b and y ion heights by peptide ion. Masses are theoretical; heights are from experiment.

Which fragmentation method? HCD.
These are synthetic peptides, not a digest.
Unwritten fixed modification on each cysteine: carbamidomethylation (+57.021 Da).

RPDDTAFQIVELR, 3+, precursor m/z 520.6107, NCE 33
mz[656.300]=1.00 b6
mz[516.314]=0.74 y4
mz[629.398]=0.70 y5
mz[288.203]=0.33 y2
mz[803.368]=0.29 b7
mz[417.246]=0.26 y3
mz[931.427]=0.26 b8
mz[757.457]=0.24 y6
mz[585.263]=0.18 b5
mz[175.119]=0.12 y1
mz[484.215]=0.10 b4
mz[402.188]=0.07 b7^2
mz[369.188]=0.05 b3
mz[466.217]=0.05 b8^2
mz[254.161]=0.03 b2
mz[258.661]=0.03 y4^2
mz[328.654]=0.03 b6^2
mz[522.759]=0.02 b9^2
mz[1044.511]=0.02 b9
mz[315.203]=0.01 y5^2

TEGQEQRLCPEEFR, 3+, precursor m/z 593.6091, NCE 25
mz[774.865]=1.00 y12^2
mz[231.098]=0.20 b2
mz[677.325]=0.13 y5
mz[682.325]=0.12 y10^2
mz[617.803]=0.08 y9^2
mz[746.354]=0.06 y11^2
mz[839.386]=0.06 y13^2
mz[322.187]=0.03 y2
mz[339.166]=0.03 y5^2
mz[551.751]=0.03 b9^2
mz[553.774]=0.03 y8^2
mz[837.356]=0.03 y6
mz[288.119]=0.02 b3
mz[416.178]=0.01 b4
mz[471.736]=0.01 b8^2

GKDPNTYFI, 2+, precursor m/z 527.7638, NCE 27
mz[776.357]=1.00 b7
mz[279.170]=0.99 y2
mz[132.102]=0.70 y1
mz[923.426]=0.60 b8
mz[613.294]=0.30 b6
mz[186.124]=0.18 b2
mz[301.151]=0.12 b3
mz[388.682]=0.11 b7^2
mz[462.217]=0.09 b8^2
mz[512.246]=0.07 b5
mz[754.377]=0.04 y6
mz[442.234]=0.03 y3
mz[869.404]=0.03 y7
mz[307.151]=0.02 b6^2

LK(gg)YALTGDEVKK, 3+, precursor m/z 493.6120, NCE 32
mz[675.367]=1.00 y6
mz[776.415]=0.90 y7
mz[590.330]=0.71 b4
mz[703.414]=0.48 b5
mz[618.346]=0.33 y5
mz[275.208]=0.29 y2
mz[388.711]=0.29 y7^2
mz[374.276]=0.18 y3
mz[503.319]=0.18 y4
mz[519.293]=0.18 b3
mz[147.113]=0.16 y1
mz[889.499]=0.16 y8
mz[562.303]=0.12 y10^2
mz[338.187]=0.10 y6^2
mz[356.229]=0.10 b2
mz[683.372]=0.09 y11^2
mz[960.536]=0.08 y9
mz[1123.599]=0.06 y10
mz[445.253]=0.04 y8^2
mz[295.668]=0.03 b4^2
mz[309.676]=0.03 y5^2
mz[252.163]=0.02 y4^2
mz[402.734]=0.02 b6^2
mz[480.772]=0.02 y9^2
mz[804.461]=0.02 b6

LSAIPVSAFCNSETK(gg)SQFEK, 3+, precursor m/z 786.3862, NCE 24
mz[986.957]=1.00 y16^2
mz[272.160]=0.13 b3
mz[385.245]=0.10 b4
mz[888.896]=0.06 y14^2
mz[1043.499]=0.04 y17^2
mz[1079.018]=0.04 y18^2
mz[938.431]=0.03 y15^2
mz[1311.618]=0.03 y10
mz[201.123]=0.02 b2
mz[423.224]=0.02 y3
mz[638.314]=0.02 y5
mz[845.380]=0.02 y13^2
mz[981.500]=0.02 y7
mz[1122.534]=0.02 y19^2